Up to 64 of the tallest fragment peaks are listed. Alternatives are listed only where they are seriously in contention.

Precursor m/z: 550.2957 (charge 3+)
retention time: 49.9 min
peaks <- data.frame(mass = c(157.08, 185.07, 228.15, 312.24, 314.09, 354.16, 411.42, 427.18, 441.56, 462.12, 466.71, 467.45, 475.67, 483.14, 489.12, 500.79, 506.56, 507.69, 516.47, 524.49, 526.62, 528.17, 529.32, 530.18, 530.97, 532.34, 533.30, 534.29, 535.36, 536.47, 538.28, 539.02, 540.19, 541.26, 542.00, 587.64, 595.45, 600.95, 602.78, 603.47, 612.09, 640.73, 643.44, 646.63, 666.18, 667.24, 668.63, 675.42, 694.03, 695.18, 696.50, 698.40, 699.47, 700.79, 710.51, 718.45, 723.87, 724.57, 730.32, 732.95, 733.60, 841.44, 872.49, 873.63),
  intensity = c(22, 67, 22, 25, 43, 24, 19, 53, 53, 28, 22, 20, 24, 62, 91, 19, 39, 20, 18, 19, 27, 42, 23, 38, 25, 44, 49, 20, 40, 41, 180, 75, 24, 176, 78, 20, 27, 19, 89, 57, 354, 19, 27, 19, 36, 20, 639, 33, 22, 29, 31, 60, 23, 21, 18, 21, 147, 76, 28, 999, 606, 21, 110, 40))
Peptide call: AIELEPDNATALVHR, high
Formula: C71H117N21O24 | Calculated monoisotopic mass: 1647.8580 Da | Backbone bonds with an ion: 6 of 14 | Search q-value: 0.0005 | Neutral mass: 1647.865 Da | Order not fixed by the main ion series: A1-I2, E5-A9, A11-V13, H14-R15
Fragment matches:
ion	m/z
y2	312.24
y5	595.45
y6	696.50
y11^2+	612.09
y12^2+	668.63
y13^2+	732.95
y13^3+	489.12
b2	185.07
b3	314.09
b4	427.18
y11-18^2+	602.78
y13-18^2+	723.87
b5-18 or y10-18^2+	538.28

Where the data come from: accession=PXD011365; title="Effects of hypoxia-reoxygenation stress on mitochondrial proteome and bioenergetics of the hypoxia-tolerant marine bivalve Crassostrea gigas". Taxon: Magallana gigas. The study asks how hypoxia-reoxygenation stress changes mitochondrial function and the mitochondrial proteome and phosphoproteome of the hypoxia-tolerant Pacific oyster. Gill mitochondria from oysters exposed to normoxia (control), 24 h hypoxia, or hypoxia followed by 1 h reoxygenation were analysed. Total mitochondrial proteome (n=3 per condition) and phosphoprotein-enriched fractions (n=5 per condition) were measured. Digestion protease: trypsin. Ion dissociation was performed by CID. Expect fragment mass errors of up to 0.5 m/z.